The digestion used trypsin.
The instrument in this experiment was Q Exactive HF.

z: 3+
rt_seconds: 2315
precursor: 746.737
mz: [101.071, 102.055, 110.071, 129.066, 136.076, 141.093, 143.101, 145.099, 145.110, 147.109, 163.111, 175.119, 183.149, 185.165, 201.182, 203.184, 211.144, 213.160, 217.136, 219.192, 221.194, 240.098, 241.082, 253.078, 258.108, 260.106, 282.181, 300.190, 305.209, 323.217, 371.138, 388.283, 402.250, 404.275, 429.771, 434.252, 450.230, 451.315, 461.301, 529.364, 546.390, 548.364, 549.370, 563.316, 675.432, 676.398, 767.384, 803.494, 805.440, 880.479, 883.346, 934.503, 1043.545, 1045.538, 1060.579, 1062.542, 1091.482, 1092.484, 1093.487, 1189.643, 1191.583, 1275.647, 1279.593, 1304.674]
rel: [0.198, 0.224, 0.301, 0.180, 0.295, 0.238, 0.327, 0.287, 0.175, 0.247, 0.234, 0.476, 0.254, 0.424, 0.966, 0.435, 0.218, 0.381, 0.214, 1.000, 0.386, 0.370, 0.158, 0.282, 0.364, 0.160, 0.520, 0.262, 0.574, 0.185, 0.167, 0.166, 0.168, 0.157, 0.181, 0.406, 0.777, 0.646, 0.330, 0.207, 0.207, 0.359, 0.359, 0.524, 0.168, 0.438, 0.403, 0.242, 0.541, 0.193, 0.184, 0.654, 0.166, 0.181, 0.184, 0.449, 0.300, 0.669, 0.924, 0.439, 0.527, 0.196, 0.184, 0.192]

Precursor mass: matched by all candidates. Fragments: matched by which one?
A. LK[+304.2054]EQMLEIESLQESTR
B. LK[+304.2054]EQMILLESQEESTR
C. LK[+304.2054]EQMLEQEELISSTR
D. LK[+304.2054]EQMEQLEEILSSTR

Choice C, LK[+304.2054]EQMLEQEELISSTR. Looking at matched b and y ions, we get 8 for A, 7 for B, 12 for C and 10 for D.

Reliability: confident, 99%
What each peak is:
* 101.071 = immonium Q
* 102.055 = immonium E
* 175.119 = y1
* 402.250 = b4++
* 450.230 = y4
* 529.364 = b2-NH3
* 546.390 = b2
* 563.316 = y5
* 675.432 = b3
* 676.398 = y6
* 803.494 = b4
* 805.440 = y7
* 1062.542 = y9
* 1191.583 = y10
* 1304.674 = y11